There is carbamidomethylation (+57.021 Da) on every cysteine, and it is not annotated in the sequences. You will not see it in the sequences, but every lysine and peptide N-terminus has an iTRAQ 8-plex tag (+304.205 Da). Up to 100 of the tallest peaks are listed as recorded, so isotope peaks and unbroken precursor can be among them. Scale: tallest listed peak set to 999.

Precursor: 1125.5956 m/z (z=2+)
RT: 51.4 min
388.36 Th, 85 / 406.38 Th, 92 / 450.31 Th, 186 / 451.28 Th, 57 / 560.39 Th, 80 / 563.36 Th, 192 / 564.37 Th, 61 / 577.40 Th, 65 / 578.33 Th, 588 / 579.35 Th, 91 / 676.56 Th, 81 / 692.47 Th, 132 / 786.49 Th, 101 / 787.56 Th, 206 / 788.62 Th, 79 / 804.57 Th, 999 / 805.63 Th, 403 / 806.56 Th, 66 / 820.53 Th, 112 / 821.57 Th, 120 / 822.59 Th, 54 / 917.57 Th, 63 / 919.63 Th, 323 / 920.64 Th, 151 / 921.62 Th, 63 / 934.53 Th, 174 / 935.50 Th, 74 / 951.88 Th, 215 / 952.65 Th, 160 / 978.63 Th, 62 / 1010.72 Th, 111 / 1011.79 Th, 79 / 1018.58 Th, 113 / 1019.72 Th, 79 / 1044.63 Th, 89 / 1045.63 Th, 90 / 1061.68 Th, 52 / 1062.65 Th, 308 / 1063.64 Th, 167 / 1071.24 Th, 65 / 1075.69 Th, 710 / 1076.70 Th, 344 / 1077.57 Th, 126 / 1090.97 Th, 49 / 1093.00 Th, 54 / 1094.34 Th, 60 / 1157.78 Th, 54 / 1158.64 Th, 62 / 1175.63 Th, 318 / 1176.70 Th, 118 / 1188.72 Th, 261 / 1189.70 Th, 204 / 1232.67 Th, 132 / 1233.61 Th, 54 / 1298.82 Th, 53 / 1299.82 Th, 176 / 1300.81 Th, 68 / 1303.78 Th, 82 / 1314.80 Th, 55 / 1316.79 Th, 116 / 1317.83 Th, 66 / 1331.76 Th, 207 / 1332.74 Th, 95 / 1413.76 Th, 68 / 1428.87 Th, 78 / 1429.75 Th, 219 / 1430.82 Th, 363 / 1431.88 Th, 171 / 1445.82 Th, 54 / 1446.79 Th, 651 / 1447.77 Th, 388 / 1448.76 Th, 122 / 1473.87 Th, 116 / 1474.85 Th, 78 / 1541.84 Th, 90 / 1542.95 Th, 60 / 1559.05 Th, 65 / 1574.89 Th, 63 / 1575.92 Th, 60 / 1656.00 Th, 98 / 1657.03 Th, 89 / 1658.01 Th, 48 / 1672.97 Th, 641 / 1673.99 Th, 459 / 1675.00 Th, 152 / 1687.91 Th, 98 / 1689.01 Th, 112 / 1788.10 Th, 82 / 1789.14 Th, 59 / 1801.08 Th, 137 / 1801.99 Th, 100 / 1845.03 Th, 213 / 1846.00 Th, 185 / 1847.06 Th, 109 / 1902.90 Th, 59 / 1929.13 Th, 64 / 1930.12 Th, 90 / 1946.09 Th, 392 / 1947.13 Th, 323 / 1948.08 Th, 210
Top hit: TGDNQNQLGVDQIIFQR 99%
PTMs: only the fixed ones; Monoisotopic mass: 2249.1707 Da; Share of listed intensity explained: 81%; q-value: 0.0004; Protein: Fanconi anemia group D2 protein homolog (Fancd2, Q6IV68); Precursor neutral mass: 2249.177 Da
Fragment assignments: {"804.57": "y6", "1075.69": "y9", "1446.79": "b11", "1672.97": "y14", "578.33": "b3", "1673.99": "y14 M+1", "805.63": "y6 M+1", "1447.77": "b11 M+1", "1430.82": "y12", "1076.70": "y9 M+1", "919.63": "y7", "1175.63": "b8", "1062.65": "b7", "1188.72": "y10", "1429.75": "b11-NH3", "1845.03": "y16", "1948.08": "b15", "1331.76": "b10", "787.56": "y6-NH3", "1189.70": "y10 M+1", "563.36": "y4", "450.31": "y3", "1846.00": "y16 M+1", "1299.82": "y11-NH3", "934.53": "b6", "1431.88": "y12 M+1", "1063.64": "b7 M+1", "920.64": "y7 M+1", "1801.08": "b14", "1232.67": "b9", "692.47": "b4", "1176.70": "b8 M+1", "1316.79": "y11", "1018.58": "y8", "1689.01": "b13 M+1", "820.53": "b5", "786.49": "y6-H2O", "1801.99": "b14 M+1", "1656.00": "y14-NH3", "1687.91": "b13", "1332.74": "b10 M+1", "406.38": "b1", "579.35": "b3 M+1", "1541.84": "y13-NH3", "1045.63": "b7-NH3", "1930.12": "b15-H2O", "1044.63": "b7-H2O", "1657.03": "y14-NH3 M+1", "1788.10": "y15", "1303.78": "a10", "676.56": "y5", "560.39": "b3-H2O", "788.62": "y6-NH3 M+1", "1019.72": "y8 M+1", "1428.87": "b11-H2O", "935.50": "b6 M+1", "1413.76": "y12-NH3", "1300.81": "y11-NH3 M+1", "1317.83": "y11 M+1", "1574.89": "b12", "917.57": "b6-NH3", "1158.64": "b8-NH3", "564.37": "y4 M+1", "1575.92": "b12 M+1", "1542.95": "y13-NH3 M+1", "1789.14": "y15 M+1", "451.28": "y3 M+1", "1314.80": "b10-NH3", "1233.61": "b9 M+1", "1157.78": "b8-H2O", "1298.82": "y11-H2O"}

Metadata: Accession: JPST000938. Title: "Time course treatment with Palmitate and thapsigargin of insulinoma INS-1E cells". This one is from Rattus rattus. Experimental condition: material: INS-1E insulinoma cells; strain: INS-1E. enzyme=trypsin. MS instrument: LTQ Orbitrap Velos | fragmentation: CID. The fragment scans are low resolution (about ±0.5 m/z).